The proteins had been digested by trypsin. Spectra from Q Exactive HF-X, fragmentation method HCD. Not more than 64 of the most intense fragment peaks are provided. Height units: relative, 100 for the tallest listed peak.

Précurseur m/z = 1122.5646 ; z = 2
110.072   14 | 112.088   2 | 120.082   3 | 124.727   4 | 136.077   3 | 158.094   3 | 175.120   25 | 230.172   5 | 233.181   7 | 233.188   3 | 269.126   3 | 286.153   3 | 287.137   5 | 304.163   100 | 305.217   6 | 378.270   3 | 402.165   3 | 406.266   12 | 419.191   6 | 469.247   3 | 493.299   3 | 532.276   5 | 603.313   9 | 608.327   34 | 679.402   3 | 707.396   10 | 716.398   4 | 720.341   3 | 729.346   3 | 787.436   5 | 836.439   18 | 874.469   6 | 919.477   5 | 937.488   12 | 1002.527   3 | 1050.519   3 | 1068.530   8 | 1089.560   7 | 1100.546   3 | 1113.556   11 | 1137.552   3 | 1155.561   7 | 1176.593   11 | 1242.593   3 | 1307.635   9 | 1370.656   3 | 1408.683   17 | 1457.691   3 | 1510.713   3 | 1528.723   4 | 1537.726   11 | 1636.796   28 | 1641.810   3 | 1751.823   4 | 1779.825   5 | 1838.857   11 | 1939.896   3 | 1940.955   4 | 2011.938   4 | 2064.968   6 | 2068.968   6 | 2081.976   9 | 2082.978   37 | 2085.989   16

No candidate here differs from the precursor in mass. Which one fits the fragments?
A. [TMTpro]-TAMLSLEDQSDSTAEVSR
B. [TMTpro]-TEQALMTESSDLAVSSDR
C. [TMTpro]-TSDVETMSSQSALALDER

The answer is C. b and y ions with a match: 4 for A, 4 for B and 31 for C.

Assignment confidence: 99%
Peak assignments: 112.09 Imm-R-NH3, 158.09 y1-NH3, 175.12 y1, 286.15 y2-H2O, 287.14 y2-NH3, 304.16 y2, 305.22 tag ion, 378.27 a1, 402.17 y3-NH3, 406.27 b1, 419.19 y3, 493.30 b2, 532.28 y4, 603.31 y5, 608.33 b3, 679.40 a4, 707.40 b4, 716.40 y6, 787.44 y7, 836.44 b5, 874.47 y8, 919.48 b6-H2O, 937.49 b6, 1002.53 y9, 1050.52 b7-H2O, 1068.53 b7, 1089.56 y10, 1113.56 p-H2O++, 1137.55 b8-H2O, 1155.56 b8, 1176.59 y11, 1242.59 b9, 1307.64 y12, 1370.66 b10, 1408.68 y13, 1457.69 b11, 1510.71 b12-H2O, 1528.72 b12, 1537.73 y14, 1636.80 y15, 1641.81 b13, 1751.82 y16, 1838.86 y17, 1940.96 b16